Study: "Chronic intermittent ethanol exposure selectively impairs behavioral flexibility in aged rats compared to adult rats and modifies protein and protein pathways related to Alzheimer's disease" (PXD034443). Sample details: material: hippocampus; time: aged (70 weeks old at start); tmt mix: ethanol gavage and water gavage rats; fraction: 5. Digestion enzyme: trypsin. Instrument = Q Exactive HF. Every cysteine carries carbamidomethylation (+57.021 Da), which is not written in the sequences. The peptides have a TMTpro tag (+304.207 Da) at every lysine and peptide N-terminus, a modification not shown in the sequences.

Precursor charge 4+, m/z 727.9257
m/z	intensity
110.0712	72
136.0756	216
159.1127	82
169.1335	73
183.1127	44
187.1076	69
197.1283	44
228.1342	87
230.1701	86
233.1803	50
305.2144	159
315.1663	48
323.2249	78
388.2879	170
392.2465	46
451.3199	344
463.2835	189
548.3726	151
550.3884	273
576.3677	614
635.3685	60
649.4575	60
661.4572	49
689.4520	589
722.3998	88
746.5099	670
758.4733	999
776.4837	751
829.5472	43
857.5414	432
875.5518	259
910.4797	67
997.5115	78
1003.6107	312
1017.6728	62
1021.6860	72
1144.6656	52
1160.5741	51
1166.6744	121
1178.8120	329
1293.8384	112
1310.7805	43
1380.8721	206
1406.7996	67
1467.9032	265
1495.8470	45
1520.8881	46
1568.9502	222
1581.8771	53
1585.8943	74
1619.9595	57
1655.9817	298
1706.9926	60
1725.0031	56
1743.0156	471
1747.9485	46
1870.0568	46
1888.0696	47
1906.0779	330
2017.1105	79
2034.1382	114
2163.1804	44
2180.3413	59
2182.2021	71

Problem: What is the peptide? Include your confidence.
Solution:
1. SALLSVQYSSTSSDKPVVK (0.99)

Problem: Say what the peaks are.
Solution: 136.0756 (immonium Y), 159.1127 (int. SV-CO), 169.1335 (int. PV-CO), 187.1076 (int. SV), 197.1283 (int. PV), 228.1342 (int. VQ), 305.2144 (tag ion), 315.1663 (int. SVQ), 392.2465 (b1), 451.3199 (y1), 463.2835 (b2), 548.3726 (a3), 550.3884 (y2), 576.3677 (b3), 635.3685 (int. SDK), 649.4575 (y3), 661.4572 (a4), 689.4520 (b4), 722.3998 (int. SSDK), 746.5099 (y4), 758.4733 (b5-H2O), 776.4837 (b5), 857.5414 (b6-H2O), 875.5518 (b6), 1003.6107 (b7), 1166.6744 (b8), 1178.8120 (y5), 1293.8384 (y6), 1380.8721 (y7), 1467.9032 (y8), 1568.9502 (y9), 1655.9817 (y10), 1725.0031 (y11-H2O), 1743.0156 (y11), 1888.0696 (y12-H2O), 1906.0779 (y12), 2017.1105 (y13-NH3), 2034.1382 (y13), 2163.1804 (b15)

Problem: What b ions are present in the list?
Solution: b1, b2, b3, b4, b5, b6, b7, b8 and b15.

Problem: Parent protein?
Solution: Hepatic and glial cell adhesion molecule (Hepacam, A0A8I6B3X3), residues 50 to 68 (not unique: other genes encoding it, 1).

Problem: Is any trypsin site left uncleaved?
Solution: The peptide contains none.